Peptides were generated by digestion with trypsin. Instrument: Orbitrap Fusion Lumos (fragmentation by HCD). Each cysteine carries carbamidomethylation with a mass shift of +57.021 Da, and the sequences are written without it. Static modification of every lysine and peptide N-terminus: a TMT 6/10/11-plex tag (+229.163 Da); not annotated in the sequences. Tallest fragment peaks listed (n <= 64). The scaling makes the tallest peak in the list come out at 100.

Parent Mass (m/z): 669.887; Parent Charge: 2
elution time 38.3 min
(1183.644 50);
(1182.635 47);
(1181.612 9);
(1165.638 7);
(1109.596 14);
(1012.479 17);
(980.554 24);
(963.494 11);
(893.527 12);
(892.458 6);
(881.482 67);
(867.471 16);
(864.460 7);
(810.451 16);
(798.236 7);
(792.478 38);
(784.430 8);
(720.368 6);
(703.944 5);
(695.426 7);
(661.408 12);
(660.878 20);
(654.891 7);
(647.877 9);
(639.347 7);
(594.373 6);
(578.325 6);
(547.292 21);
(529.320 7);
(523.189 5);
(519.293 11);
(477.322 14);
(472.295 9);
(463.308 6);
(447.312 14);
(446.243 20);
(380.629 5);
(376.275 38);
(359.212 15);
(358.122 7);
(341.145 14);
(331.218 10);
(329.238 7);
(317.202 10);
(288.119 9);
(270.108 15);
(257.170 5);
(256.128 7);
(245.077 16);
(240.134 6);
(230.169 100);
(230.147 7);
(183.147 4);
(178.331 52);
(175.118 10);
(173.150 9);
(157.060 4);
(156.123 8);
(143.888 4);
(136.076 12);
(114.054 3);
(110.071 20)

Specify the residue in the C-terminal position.
Lysine, written K.

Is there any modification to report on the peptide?
Negative.

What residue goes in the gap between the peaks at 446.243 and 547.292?
Observed 101.049, residue mass 101.048, matched to threonine (T).

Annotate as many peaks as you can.
376.275 is y1 | 447.312 is y2 | 695.426 is y4 | 792.478 is y5 | 893.527 is y6 | 317.202 is b1 | 446.243 is b2 | 547.292 is b3 | 892.458 is b6 | 963.494 is b7 | 519.293 is a3 | 864.460 is a6 | 660.878 is precursor-H2O 2+ | 230.169 is intact tag

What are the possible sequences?
SETPTFAK
Confidence: very strong, 99%
Probable second peptide in the scan: ELGPYSSK (2+), giving 463.308 is y2 | 472.295 is b2 | 529.320 is b3 | 810.451 is y5 | 867.471 is y6 | 980.554 is y7